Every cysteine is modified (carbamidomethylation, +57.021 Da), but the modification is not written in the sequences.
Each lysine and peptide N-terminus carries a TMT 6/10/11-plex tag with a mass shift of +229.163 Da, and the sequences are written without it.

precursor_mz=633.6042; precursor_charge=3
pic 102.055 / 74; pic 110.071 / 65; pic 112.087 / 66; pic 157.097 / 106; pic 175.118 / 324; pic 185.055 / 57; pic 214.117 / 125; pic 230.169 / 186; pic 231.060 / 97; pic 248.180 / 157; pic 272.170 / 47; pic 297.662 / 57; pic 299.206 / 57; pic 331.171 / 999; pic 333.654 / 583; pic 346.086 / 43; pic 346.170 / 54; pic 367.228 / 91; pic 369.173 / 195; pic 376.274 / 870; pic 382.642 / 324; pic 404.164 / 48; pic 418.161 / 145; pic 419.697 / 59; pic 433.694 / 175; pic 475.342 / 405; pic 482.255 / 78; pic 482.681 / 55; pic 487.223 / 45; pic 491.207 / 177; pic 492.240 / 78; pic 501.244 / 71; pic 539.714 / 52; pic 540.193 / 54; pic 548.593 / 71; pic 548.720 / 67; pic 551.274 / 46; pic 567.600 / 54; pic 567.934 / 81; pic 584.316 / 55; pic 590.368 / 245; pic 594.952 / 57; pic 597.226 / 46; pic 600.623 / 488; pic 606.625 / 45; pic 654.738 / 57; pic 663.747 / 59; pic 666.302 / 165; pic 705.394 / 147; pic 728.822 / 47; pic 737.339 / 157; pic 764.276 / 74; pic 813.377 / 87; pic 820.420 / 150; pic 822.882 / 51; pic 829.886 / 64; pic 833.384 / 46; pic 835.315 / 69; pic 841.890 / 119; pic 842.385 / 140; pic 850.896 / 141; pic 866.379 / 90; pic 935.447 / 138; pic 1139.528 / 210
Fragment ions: 376.274 is y1 +K; 475.342 is y2 +V; 590.368 is y3 +D; 705.394 is y4 +D; 820.420 is y5 +D; 935.447 is y6 +D; 367.228 is b1 +H; 482.255 is b2 +D; 764.276 is b4 +S(+79.97)D; 382.642 is b4++; 835.315 is b5 +A; 418.161 is b5++; 482.681 is b6++ +E; 540.193 is b7++ +D; 551.274 is b3-H3PO4; 666.302 is b4-H3PO4; 333.654 is b4-H3PO4++; 737.339 is b5-H3PO4; 369.173 is b5-H3PO4++; 866.379 is b6-H3PO4; 433.694 is b6-H3PO4++; 491.207 is b7-H3PO4++; 548.720 is b8-H3PO4++; 663.747 is b10-H3PO4++; 231.060 is DD internal; 346.086 is DDD internal; 102.055 is E immonium; 110.071 is H immonium; 230.169 is cleaved tag
ID: HDS(+79.97)DAEDDDDVK - very strong
Modified residues: phosphorylation on S3 | Chemical formula: C68[13C]8H118N17[15N]2O35P | Bonds covered: 10 of 11 | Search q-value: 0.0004 | Protein: Pinin (pnn, Q66HU9) | Location: 99-110 | Organism: Danio rerio | Order taken from the database: S3-D4

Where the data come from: Biological source: Danio rerio. Conditions of this sample: material: liver; extract: IMAC phosphopeptide enrichment; tmt mix: wild type and elovl6 knockout livers. The peptides result from digestion with trypsin. MS instrument: Q Exactive Plus | fragmentation: HCD.